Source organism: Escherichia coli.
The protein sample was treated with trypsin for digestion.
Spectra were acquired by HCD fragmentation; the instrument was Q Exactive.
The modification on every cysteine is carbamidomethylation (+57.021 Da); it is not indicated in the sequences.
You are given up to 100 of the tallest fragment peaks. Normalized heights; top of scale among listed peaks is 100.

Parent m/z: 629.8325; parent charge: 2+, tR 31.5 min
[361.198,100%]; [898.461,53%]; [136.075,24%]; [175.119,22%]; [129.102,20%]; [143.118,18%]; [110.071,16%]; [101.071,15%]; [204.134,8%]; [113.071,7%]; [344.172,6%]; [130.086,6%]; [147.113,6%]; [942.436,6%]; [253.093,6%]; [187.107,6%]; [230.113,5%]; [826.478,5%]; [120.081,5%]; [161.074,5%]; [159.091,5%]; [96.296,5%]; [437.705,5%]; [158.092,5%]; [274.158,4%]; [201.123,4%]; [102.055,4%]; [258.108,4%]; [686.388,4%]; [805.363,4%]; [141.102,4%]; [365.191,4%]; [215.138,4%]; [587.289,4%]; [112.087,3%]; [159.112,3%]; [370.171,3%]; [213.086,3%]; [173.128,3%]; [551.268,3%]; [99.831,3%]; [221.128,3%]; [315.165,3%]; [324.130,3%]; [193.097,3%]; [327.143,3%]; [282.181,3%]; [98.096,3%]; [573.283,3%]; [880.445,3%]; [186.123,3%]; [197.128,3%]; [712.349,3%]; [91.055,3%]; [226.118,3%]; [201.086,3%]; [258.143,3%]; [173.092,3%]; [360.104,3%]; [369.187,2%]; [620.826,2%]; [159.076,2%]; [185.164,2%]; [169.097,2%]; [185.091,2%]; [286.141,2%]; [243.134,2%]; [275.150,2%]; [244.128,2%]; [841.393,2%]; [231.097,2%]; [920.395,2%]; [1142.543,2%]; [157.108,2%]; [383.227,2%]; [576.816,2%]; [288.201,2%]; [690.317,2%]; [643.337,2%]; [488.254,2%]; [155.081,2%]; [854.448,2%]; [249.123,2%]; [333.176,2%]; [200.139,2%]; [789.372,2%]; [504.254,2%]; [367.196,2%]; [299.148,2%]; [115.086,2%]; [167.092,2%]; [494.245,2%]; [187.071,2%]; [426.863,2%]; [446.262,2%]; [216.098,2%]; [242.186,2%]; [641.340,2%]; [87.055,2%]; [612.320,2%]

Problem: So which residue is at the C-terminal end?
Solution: R, that is, arginine.

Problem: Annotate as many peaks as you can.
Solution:
y1 175.12
y2 361.20
y4 573.28
y5²⁺ 365.19
b2 187.11
b6 686.39
b8 898.46
y1-H2O 157.11
y1-NH3 158.09
y2-NH3 344.17
y5-NH3 712.35
y6-NH3 841.39
y7-NH3 942.44
b2-H2O 169.10
b3-H2O 282.18
b4-H2O 383.23
b8-H2O 880.45
a2 159.11
precursor-H2O²⁺ 620.83
SI-CO internal 173.13
PD-CO internal 185.09
IT-H2O internal 197.13
SI internal 201.12
PD internal 213.09
IT internal 215.14
TE internal 231.10
RPD internal 369.19
imm(E) 102.06
imm(R-NH3) 112.09
imm(W) 159.09

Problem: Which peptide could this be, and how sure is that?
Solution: VSITERPDWR - 98%

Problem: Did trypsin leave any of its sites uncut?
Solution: It has none.

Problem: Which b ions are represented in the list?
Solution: b2, b6 and b8.